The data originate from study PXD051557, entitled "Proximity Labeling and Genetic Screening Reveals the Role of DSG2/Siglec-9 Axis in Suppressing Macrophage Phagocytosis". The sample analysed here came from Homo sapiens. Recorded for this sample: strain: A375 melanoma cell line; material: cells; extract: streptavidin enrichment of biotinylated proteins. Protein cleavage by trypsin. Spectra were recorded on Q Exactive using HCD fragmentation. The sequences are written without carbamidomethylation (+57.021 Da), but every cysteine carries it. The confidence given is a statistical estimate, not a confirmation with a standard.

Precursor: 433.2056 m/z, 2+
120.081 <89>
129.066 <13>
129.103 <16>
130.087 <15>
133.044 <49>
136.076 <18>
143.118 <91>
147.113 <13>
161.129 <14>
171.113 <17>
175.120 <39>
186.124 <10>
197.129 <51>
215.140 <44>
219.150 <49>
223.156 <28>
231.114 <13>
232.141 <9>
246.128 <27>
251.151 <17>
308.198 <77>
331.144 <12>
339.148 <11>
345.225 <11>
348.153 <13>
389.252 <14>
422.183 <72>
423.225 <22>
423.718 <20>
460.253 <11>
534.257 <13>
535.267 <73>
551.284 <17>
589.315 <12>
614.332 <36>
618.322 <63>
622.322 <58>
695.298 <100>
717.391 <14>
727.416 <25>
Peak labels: y1 +R = 175.120, y3 +SC = 422.183, y4 +L = 535.267, y5 +C = 695.298, y5++ = 348.153, b2 +GL = 171.113, b3 +C = 331.144, y5-H2O++ = 339.148, a2 = 143.118, imm C(cam) = 133.044
Suggested sequence: GLCLSCR [0.90]
Formula: C33H60N12O11S2; Calculated mass: 864.3946 Da; Mass error: +2.4 ppm; Bond coverage: 4 of 6; Order not fixed by the main ion series: G1-L2, S5-C6